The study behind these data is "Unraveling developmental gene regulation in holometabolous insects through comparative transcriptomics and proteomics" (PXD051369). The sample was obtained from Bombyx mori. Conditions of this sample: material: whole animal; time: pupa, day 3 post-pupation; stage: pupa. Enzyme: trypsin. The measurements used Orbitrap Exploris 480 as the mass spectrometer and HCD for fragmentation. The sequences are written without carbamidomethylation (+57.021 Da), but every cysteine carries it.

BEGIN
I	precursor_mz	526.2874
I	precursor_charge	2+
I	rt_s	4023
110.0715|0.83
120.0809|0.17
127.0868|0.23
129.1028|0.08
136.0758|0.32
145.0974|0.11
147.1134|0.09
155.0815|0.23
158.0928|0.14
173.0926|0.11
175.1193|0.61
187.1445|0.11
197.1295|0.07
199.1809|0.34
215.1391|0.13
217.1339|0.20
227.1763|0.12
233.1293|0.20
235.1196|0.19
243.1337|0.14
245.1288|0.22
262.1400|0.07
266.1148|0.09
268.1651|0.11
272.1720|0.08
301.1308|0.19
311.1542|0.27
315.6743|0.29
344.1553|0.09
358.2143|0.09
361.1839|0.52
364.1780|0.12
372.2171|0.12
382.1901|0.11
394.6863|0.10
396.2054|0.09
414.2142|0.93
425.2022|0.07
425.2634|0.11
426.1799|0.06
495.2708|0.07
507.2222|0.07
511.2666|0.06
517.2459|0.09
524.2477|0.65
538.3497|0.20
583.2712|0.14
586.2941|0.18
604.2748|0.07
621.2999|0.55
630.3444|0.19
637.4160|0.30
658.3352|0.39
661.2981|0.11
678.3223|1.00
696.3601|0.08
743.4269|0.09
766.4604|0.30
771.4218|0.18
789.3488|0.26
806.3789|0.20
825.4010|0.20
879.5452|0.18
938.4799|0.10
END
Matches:
1) ILEISAYDK (90%)
Modifications: none | Chemical formula: C48H78N10O16 | Calculated mass: 1050.5597 Da | Mass error: +0.5 ppm | Matched intensity: 12% | From protein: Nucleoporin Nup43 (A0A8R1WGT8) | Protein positions: 100-108 | Measured neutral mass: 1050.560 Da
Ions assigned:
129.1028  y1-H2O
136.0758  immonium Y
147.1134  y1
199.1809  a2
227.1763  b2
262.1400  y2
425.2022  y3
583.2712  y5
696.3601  y6
825.4010  y7
938.4799  y8
Likely also present: IYHPFIQGPYGER (3+, m/z 526.27): y1 175.1193, y3 361.1839, b3 414.2142, b4 511.2666, y4 524.2477, y5 621.2999, b5 658.3352, y6 678.3223, b6 771.4218, y7 806.3789